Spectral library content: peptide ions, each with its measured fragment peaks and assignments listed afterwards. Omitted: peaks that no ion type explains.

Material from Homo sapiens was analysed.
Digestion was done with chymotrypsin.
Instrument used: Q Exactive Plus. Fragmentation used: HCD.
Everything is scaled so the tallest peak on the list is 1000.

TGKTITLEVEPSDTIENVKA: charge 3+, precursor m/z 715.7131
1) (102.06,359) (immonium E)
2) (157.10,91) (int. PS-CO)
3) (159.08,64) (b2)
4) (185.09,102) (int. PS)
5) (186.12,74) (int. GK)
6) (187.14,185) (int. TI-CO)
7) (201.12,198) (y2-NH3)
8) (215.14,297) (int. TI)
9) (218.15,250) (y2)
10) (229.12,189) (int. EV)
11) (243.13,113) (int. LE)
12) (401.17,94) (int. PSDT)
13) (422.74,254) (b8++)
14) (431.26,136) (y4)
15) (483.29,89) (b5-H2O)
16) (501.30,105) (b5)
17) (528.27,77) (y10-H2O++)
18) (537.28,752) (y10++)
19) (560.30,158) (y5)
20) (584.34,82) (b6-H2O)
21) (602.36,128) (b6)
22) (643.29,90) (int. PSDTIE)
23) (673.38,95) (y6)
24) (774.43,126) (y7)
25) (826.46,157) (b8-H2O)
26) (844.47,631) (b8)
27) (889.46,172) (y8)
28) (943.54,231) (b9)
29) (959.48,81) (y9-NH3)
30) (976.50,219) (y9)
31) (1055.53,83) (y10-H2O)
32) (1056.53,85) (y10-NH3)
33) (1072.57,163) (b10)
34) (1073.55,1000) (y10)
35) (1185.58,69) (y11-NH3)
36) (1202.58,87) (y11)
Probability correct: 99%

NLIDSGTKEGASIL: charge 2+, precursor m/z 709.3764
1) (102.06,54) (immonium E)
2) (132.10,94) (y1)
3) (200.14,1000) (a2)
4) (228.13,633) (b2)
5) (245.19,74) (y2)
6) (341.22,274) (b3)
7) (578.28,77) (b12-H2O++)
8) (717.40,64) (y7)
9) (875.47,63) (y9)
10) (962.51,142) (y10)
11) (1059.53,93) (y11-H2O)
12) (1060.52,58) (y11-NH3)
13) (1077.54,268) (y11)
14) (1155.56,155) (b12-H2O)
15) (1173.57,68) (b12)
16) (1190.63,179) (y12)
Probability correct: 99%